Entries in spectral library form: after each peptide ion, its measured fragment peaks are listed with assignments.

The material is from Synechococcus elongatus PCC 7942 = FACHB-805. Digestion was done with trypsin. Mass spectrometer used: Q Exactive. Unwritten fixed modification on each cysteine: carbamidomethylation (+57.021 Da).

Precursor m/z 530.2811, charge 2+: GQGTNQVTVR
  mz 101.071 intensity 0.109 immonium Q
  mz 124.039 intensity 0.072
  mz 129.066 intensity 0.251
  mz 141.066 intensity 0.212
  mz 152.034 intensity 0.271
  mz 158.093 intensity 0.132 a2
  mz 169.061 intensity 0.576 b2-NH3
  mz 173.128 intensity 0.042 internal VT-CO
  mz 175.119 intensity 0.503 y1
  mz 186.087 intensity 0.398 b2
  mz 201.123 intensity 0.073 internal VT
  mz 208.072 intensity 0.042
  mz 226.082 intensity 0.080 b3-NH3
  mz 243.108 intensity 0.196 b3
  mz 274.188 intensity 0.152 y2
  mz 327.129 intensity 0.064 b4-NH3
  mz 375.235 intensity 0.465 y3
  mz 378.140 intensity 0.043
  mz 474.303 intensity 0.313 y4
  mz 492.763 intensity 0.079 y9-H2O 2+
  mz 585.334 intensity 0.073 y5-NH3
  mz 602.361 intensity 0.259 y5
  mz 716.405 intensity 0.327 y6
  mz 817.450 intensity 0.132 y7
  mz 856.456 intensity 0.073 y8-H2O
  mz 857.453 intensity 0.091 y8-NH3
  mz 874.473 intensity 1.000 y8
Assignment confidence: 99%

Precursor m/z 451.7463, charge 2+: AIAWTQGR
  mz 101.071 intensity 0.084 immonium Q
  mz 110.072 intensity 0.085
  mz 112.087 intensity 0.014 immonium R-NH3
  mz 115.087 intensity 0.026
  mz 116.071 intensity 0.014
  mz 120.081 intensity 0.042
  mz 129.102 intensity 0.039
  mz 130.065 intensity 0.089
  mz 130.086 intensity 0.024
  mz 132.081 intensity 0.045
  mz 133.061 intensity 0.014
  mz 136.076 intensity 0.026
  mz 143.118 intensity 0.028
  mz 145.097 intensity 0.081
  mz 156.077 intensity 0.066
  mz 157.108 intensity 0.025 y1-H2O
  mz 157.134 intensity 1.000 a2
  mz 158.092 intensity 0.051 y1-NH3
  mz 159.092 intensity 0.188 immonium W
  mz 169.134 intensity 0.027
  mz 171.113 intensity 0.024
  mz 171.149 intensity 0.068
  mz 173.092 intensity 0.040
  mz 175.119 intensity 0.152 y1
  mz 185.055 intensity 0.030
  mz 185.128 intensity 0.369 b2
  mz 187.087 intensity 0.082
  mz 197.128 intensity 0.024
  mz 200.103 intensity 0.051
  mz 203.066 intensity 0.014
  mz 212.103 intensity 0.025 internal TQ-H2O
  mz 230.114 intensity 0.061 internal TQ
  mz 230.128 intensity 0.066 internal AW-CO
  mz 232.140 intensity 0.045 y2
  mz 256.165 intensity 0.037 b3
  mz 258.123 intensity 0.074 internal AW
  mz 270.120 intensity 0.024
  mz 272.171 intensity 0.014
  mz 315.653 intensity 0.022 y5-NH3 2+
  mz 343.172 intensity 0.034 y3-NH3
  mz 360.199 intensity 0.064 y3
  mz 426.210 intensity 0.014
  mz 444.219 intensity 0.035 y4-NH3
  mz 461.246 intensity 0.298 y4
  mz 603.309 intensity 0.024
  mz 647.326 intensity 0.231 y5
  mz 700.353 intensity 0.024 y6-H2O
  mz 718.362 intensity 0.548 y6
Assignment confidence: 99%

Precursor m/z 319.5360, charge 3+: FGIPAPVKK
  mz 101.071 intensity 0.014
  mz 103.055 intensity 0.070
  mz 110.072 intensity 0.043
  mz 112.087 intensity 0.017
  mz 115.087 intensity 0.016
  mz 120.081 intensity 1.000 immonium F
  mz 129.102 intensity 0.385 y1-H2O
  mz 130.065 intensity 0.021
  mz 130.086 intensity 0.077 y1-NH3
  mz 136.076 intensity 0.018
  mz 141.102 intensity 0.146 internal PA-CO
  mz 143.118 intensity 0.211
  mz 147.113 intensity 0.112 y1
  mz 157.076 intensity 0.018
  mz 157.108 intensity 0.015
  mz 158.060 intensity 0.014
  mz 158.093 intensity 0.017
  mz 169.097 intensity 0.123 internal PA
  mz 169.133 intensity 0.103 internal PV-CO
  mz 175.086 intensity 0.044
  mz 175.119 intensity 0.057
  mz 177.102 intensity 0.031 a2
  mz 183.149 intensity 0.018
  mz 194.123 intensity 0.021
  mz 197.128 intensity 0.069 internal PV
  mz 199.108 intensity 0.027
  mz 205.097 intensity 0.049 b2
  mz 217.134 intensity 0.017
  mz 221.128 intensity 0.025
  mz 222.132 intensity 0.026
  mz 225.171 intensity 0.016
  mz 227.103 intensity 0.066
  mz 227.163 intensity 0.016
  mz 228.171 intensity 0.033 internal VK
  mz 236.168 intensity 0.044 y4 2+
  mz 243.650 intensity 0.016
  mz 245.128 intensity 0.014
  mz 257.197 intensity 0.034 y2-H2O
  mz 260.197 intensity 0.031
  mz 268.165 intensity 0.014 internal GIP
  mz 270.192 intensity 0.017
  mz 275.207 intensity 0.132 y2
  mz 302.150 intensity 0.039
  mz 311.142 intensity 0.025
  mz 322.188 intensity 0.041
  mz 324.167 intensity 0.013
  mz 325.223 intensity 0.040 internal PVK
  mz 327.214 intensity 0.021
  mz 340.198 intensity 0.019
  mz 343.249 intensity 0.021
  mz 353.228 intensity 0.022
  mz 371.242 intensity 0.050
  mz 374.276 intensity 0.033 y3
  mz 387.239 intensity 0.024
  mz 387.271 intensity 0.015
  mz 388.275 intensity 0.026
  mz 390.275 intensity 0.016
  mz 437.214 intensity 0.019
  mz 442.313 intensity 0.018
  mz 471.329 intensity 0.175 y4
  mz 486.292 intensity 0.018
  mz 489.256 intensity 0.015
  mz 542.368 intensity 0.036 y5
  mz 639.418 intensity 0.059 y6
Assignment confidence: 99%